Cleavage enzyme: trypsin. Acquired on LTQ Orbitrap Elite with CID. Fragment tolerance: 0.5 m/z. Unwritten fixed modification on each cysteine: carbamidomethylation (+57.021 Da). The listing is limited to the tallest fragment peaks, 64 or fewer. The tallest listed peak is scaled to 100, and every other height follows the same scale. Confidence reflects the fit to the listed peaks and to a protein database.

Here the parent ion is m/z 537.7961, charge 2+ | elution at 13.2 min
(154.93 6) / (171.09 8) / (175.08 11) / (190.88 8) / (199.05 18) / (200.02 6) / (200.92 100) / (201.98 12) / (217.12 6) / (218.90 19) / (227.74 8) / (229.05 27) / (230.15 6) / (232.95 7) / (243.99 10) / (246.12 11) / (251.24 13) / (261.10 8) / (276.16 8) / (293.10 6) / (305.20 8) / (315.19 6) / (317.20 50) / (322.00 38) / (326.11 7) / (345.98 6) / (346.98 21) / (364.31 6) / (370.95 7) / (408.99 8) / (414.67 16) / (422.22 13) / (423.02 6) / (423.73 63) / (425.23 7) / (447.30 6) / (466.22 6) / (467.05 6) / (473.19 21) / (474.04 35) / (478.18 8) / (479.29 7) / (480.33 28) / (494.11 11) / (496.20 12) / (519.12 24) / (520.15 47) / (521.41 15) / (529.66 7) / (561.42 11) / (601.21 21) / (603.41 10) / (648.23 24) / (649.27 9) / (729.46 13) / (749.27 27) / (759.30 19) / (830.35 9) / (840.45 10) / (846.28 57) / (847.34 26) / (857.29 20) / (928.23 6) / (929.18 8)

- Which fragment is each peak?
  a(2)+ 200.92 | b(2)+ 229.05 | b(3)+ 326.11 | b(4)-H2O+ 408.99 | y(9)++ 423.73 | y(10)++ 480.33 | b(5)-H2O+ 496.20 | y(7)+ 648.23 | y(7)+ 13C 649.27 | y(8)+ 749.27 | y(9)+ 846.28 | y(9)+ 13C 847.34 | b(10)+ 928.23

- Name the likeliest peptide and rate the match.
  - DLPTSGSAAKK, 0.98

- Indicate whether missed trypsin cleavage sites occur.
  Yes, 1: after K10.